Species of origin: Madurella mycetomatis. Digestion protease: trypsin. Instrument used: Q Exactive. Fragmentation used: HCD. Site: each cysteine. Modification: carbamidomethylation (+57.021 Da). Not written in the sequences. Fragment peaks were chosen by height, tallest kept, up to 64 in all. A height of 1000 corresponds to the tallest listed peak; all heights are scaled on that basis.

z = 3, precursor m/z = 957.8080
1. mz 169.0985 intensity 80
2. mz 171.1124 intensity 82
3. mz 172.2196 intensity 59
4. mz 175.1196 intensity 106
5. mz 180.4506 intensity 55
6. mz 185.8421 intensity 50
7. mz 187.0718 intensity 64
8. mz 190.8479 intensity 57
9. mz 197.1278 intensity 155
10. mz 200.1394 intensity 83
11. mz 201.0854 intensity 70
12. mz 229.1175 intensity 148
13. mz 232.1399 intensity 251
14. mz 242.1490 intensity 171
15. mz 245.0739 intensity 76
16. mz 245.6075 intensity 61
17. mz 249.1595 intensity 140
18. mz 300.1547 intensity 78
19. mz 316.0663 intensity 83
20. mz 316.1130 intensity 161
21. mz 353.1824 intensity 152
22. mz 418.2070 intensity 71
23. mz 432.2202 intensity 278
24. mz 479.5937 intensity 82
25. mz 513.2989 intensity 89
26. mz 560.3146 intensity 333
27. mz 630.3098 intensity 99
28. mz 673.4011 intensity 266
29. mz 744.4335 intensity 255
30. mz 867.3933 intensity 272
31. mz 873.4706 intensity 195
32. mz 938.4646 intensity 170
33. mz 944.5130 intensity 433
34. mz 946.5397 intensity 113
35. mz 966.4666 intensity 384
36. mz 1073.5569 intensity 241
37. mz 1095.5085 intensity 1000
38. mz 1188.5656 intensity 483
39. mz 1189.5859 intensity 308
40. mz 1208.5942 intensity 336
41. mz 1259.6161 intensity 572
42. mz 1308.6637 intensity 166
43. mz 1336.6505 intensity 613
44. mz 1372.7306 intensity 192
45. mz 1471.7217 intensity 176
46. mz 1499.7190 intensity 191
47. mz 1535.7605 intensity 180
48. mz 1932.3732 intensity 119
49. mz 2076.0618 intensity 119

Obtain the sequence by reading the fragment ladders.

Charge 3+ and m/z 957.8080 put the neutral mass of the precursor at 2870.402 Da.

With water plus a proton (19.018) as the starting point, the y ladder from the C-terminus reads:
y1 175.1196: +156.1018 = R
y2 232.1399: +57.0203 = G
y4 432.2202: +200.0803 = a mass that would fit A + E
y5 560.3146: +128.0944 = K
y6 673.4011: +113.0865 = L/I
y7 744.4335: +71.0324 = A
y8 873.4706: +129.0371 = E
y9 944.5130: +71.0424 = A
y10 1073.5569: +129.0439 = E
y11 1188.5656: +115.0087 = D
y12 1259.6161: +71.0505 = A
y14 1535.7605: +276.1444 = a mass that would fit L/I + Y
From the final y ion to the full peptide (MH+): 1335.65 = a gap (residues unknown)

b ladder, starting at 1.007 for a proton, read from the N-terminus:
b 353.1824: +352.1751 = a gap (residues unknown)
b 867.3933: +514.2109 = a gap (residues unknown)
b 966.4666: +99.0733 = V
b 1095.5085: +129.0419 = E
b 1208.5942: +113.0857 = L/I
b 1336.6505: +128.0563 = Q
b 1499.7190: +163.0685 = Y

From b 1499.7190, y 1259.6161 and the neutral mass: 113.08 = L/I

The steps fix <gap 352.1751><gap 514.2109>VELQYLADEAEALK<gap 200.0803>GR, where a mass stands for residues that they leave open. L = Leu or Ile.

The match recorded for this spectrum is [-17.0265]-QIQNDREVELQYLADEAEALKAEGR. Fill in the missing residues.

352.1751 Da is [-17.0265]-QIQ, whose residues add up to 352.175.
514.2109 Da is NDRE, whose residues add up to 514.214.
200.0803 Da is AE, whose residues add up to 200.080.
The peptide's calculated mass is 2870.405 Da.

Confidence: very high
Assignments: 175.1196 (y1), 187.0718 (internal AD), 197.1278 (a2), 200.1394 (internal KA), 201.0854 (internal EA), 229.1175 (internal EV), 232.1399 (y2), 242.1490 (internal IQ), 300.1547 (internal LAD), 316.1130 (internal ADE), 353.1824 (b3), 432.2202 (y4), 560.3146 (y5), 630.3098 (y12²⁺), 673.4011 (y6), 744.4335 (y7), 867.3933 (b7), 873.4706 (y8), 938.4646 (a8), 944.5130 (y9), 966.4666 (b8), 1073.5569 (y10), 1095.5085 (b9), 1188.5656 (y11), 1208.5942 (b10), 1259.6161 (y12), 1336.6505 (b11), 1372.7306 (y13), 1471.7217 (a12), 1499.7190 (b12), 1535.7605 (y14)